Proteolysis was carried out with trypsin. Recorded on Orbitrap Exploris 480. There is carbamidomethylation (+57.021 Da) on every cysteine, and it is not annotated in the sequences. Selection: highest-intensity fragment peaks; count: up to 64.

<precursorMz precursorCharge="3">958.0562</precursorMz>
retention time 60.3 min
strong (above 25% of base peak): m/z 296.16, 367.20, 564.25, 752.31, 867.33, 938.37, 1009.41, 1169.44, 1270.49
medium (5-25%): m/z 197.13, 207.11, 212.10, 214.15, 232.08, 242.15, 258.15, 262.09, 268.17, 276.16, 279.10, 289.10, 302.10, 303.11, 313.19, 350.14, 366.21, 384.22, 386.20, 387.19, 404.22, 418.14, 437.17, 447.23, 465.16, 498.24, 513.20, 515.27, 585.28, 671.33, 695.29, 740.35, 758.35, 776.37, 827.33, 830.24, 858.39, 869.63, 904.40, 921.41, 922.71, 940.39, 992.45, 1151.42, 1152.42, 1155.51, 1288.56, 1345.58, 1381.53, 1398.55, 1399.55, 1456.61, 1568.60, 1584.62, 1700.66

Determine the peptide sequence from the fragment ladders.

The precursor is at m/z 958.0562, its charge is 3+, and its neutral mass is 2871.147 Da.

y ladder, starting at 19.018 for water plus a proton, read from the C-terminus:
y2 276.16: +257.14 = possibly E + K, or R + T
y3 404.22: +128.06 = Q
y4 564.25: +160.03 = C(+57.02)
y5 695.29: +131.04 = M
y6 752.31: +57.02 = G
y7 867.33: +115.02 = D
y8 938.37: +71.04 = A
y9 1009.41: +71.04 = A
y10 1169.44: +160.03 = C(+57.02)
y11 1270.49: +101.05 = T
y12 1398.55: +128.06 = Q
y? 1584.62: +186.07 = possibly W, or A + D, or E + G
How far from the last y ion to MH+? 1287.53 = a gap (residues unknown)

The b series goes from the N-terminus, and its starting value is a proton (1.007):
b2 242.15: +241.14 = possibly L/I + Q
b3 313.19: +71.04 = A
b4 384.22: +71.03 = A
b5 515.27: +131.05 = M
b? 776.37: +261.10 = possibly F + N
b? 1288.56: +512.19 = a gap (residues unknown)
b? 1345.58: +57.02 = G

Across the two ladders, b 1345.58 to the complement of y 1398.55: 129.03 = E

These singly charged ions give only part of the sequence: (241.14 Da)AAM(261.10 Da)(512.19 Da)GEQTCAADGMCQ(257.14 Da).

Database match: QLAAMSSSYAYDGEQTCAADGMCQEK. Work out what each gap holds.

QL weighs 241.143, for the gap of 241.14.
SSS weighs 261.096, for the gap of 261.10.
YAYD weighs 512.191, for the gap of 512.19.
EK weighs 257.138, for the gap of 257.14.
Its calculated mass is 2871.146 Da, and the precursor gives 2871.147.

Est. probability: 0.99
Matched peaks: a2 (214.15), internal CA (232.08), b2 (242.15), y2-H2O (258.15), internal TC (262.09), y2 (276.16), internal YD (279.10), internal CQ (289.10), b3-NH3 (296.16), internal DGE (302.10), internal CAA (303.11), b3 (313.19), internal AYD (350.14), b4-H2O (366.21), b4-NH3 (367.20), b4 (384.22), y3-H2O (386.20), y3-NH3 (387.19), y3 (404.22), internal CQE (418.14), internal YDGE (465.16), b5-NH3 (498.24), b5 (515.27), y4 (564.25), b6-NH3 (585.28), b7-H2O (671.33), y5 (695.29), y6 (752.31), b8-H2O (758.35), b8 (776.37), y7 (867.33), b9-H2O (921.41), y8 (938.37), b10-H2O (992.45), y9 (1009.41), y10-H2O (1151.42), y10-NH3 (1152.42), b11-H2O (1155.51), y10 (1169.44), y11 (1270.49), b12 (1288.56), b13 (1345.58), y12-NH3 (1381.53), y12 (1398.55), y12 isotope (1399.55), b14-H2O (1456.61), y14 (1584.62)